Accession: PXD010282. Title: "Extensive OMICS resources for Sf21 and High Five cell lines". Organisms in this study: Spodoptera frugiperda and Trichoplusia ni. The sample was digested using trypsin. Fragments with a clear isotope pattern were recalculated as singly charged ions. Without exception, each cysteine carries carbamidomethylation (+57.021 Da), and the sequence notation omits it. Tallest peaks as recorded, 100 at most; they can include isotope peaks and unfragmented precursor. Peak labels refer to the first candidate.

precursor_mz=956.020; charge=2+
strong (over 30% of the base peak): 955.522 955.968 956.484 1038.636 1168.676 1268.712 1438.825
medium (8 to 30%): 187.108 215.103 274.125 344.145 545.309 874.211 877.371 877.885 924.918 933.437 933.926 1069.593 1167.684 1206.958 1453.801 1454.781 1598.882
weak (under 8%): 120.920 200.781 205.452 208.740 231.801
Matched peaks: 545.31 is y5; 1038.64 is y10; 1167.68 is y11 +E; 1268.71 is y12 +T; 1438.83 is y14 +GL; 1598.88 is y15 +C; 274.13 is LC internal
Best match: AAGLCGLTEPVALIAPTTR
Assignment confidence: 90%
Also possible: none close
PTMs: only the fixed ones | Matched intensity: 38% | Bonds covered: 6 of 18 | Source protein: Protein downstream neighbor of son homolog (LOC113504596, A0A7E5WR06) | Species: Trichoplusia ni | Precursor neutral mass: 1910.025 Da | Order taken from the database: A1-L4, G6-L7, P10-I14, A15-R19